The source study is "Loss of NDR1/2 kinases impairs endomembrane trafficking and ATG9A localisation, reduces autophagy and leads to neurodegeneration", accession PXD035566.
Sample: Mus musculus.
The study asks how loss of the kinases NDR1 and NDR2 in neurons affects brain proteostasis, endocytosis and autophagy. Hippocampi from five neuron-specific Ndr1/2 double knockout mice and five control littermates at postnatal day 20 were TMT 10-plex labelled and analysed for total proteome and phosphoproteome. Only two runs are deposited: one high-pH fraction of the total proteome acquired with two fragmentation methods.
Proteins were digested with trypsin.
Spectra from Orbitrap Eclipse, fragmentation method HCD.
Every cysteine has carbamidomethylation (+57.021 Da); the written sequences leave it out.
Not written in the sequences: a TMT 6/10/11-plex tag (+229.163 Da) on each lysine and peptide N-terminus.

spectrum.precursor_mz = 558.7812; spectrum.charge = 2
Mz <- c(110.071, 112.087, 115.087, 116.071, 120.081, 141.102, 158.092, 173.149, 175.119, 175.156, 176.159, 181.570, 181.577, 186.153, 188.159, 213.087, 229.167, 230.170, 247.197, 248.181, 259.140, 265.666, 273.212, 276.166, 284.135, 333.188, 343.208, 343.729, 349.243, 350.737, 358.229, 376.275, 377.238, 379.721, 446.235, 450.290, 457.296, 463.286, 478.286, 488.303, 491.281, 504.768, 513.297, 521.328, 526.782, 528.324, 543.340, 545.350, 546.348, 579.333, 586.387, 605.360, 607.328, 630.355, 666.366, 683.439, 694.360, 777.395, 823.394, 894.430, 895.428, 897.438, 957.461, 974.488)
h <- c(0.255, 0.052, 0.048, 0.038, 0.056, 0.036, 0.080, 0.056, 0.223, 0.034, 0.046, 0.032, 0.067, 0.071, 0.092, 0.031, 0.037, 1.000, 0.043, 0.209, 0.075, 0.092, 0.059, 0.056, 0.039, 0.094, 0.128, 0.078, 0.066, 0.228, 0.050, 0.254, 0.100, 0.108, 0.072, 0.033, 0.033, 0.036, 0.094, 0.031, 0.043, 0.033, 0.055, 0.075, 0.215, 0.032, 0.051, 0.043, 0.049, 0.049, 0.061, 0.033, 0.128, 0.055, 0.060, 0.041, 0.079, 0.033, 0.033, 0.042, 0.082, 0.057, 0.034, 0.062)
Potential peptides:
1) FTESM[+15.9949]TR	0.99
PTMs: oxidation on M5
Calculated mass: 1115.5484 Da
Bond coverage: 6 of 6
Protein match: Asc-type amino acid transporter 1 (Slc7a10, P63115)
Taxon: Mus musculus
Neutral mass: 1115.548 Da
Order not shown by the fragments: none
Annotated peaks:
ion	m/z
y1	175.119
y2	276.166
b1	377.238
b2	478.286
b3	607.328
b4	694.360
y1-NH3	158.092
y2-NH3	259.140
y4-CH4SO	446.235
b5-CH4SO	777.395
a1	349.243
a2	450.290
a3	579.333
a4	666.366
parent-CH4SO++	526.782
immonium R-NH3	112.087
immonium F	120.081
intact tag	230.170